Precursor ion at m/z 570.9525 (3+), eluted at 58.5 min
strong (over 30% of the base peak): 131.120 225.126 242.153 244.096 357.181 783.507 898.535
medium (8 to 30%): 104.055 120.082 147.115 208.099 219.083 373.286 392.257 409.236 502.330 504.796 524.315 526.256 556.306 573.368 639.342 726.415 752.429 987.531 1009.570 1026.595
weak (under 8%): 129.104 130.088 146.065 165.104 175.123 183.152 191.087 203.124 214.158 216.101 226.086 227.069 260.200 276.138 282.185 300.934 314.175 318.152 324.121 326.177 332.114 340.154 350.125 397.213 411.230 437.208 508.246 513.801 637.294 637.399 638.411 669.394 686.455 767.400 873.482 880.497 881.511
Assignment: MSMVFQNFGLFPHR - 99%
Mods: none
Chemical formula: C79H115N21O18S2
Theoretical neutral mass: 1709.8170 Da
Precursor error: +10.9 ppm
Intensity explained: 16%
What each peak is:
- 120.08: immonium F
- 409.24: y3
- 726.42: y6
- 104.06: immonium M
- 556.31: y4
- 219.08: b2
- 987.53: y8
- 191.09: a2
- 873.48: y7
- 332.11: b3-H2O
- 175.12: y1
- 669.39: y5
- 350.13: b3
Further peaks fit a co-eluting peptide: IQDPLAELIK (2+, m/z 570.34): y1 147.12, b2 242.15, y2 260.20, b3 357.18, y3 373.29, y4 502.33, y5 573.37, y6 686.46, b7 767.40, y7 783.51, y8 898.54, y9 1026.60

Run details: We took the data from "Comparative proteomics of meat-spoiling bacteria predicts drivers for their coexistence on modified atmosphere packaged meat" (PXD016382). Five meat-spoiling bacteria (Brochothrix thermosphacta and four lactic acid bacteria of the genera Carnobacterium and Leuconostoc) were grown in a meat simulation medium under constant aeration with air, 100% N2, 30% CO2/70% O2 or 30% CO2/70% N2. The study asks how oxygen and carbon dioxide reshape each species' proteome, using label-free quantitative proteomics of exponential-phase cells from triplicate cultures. Sample details: material: bacterial cells; medium: meat simulation medium; time: exponential growth phase. The protease here was trypsin. The measurements used Q Exactive HF-X as the mass spectrometer and HCD for fragmentation.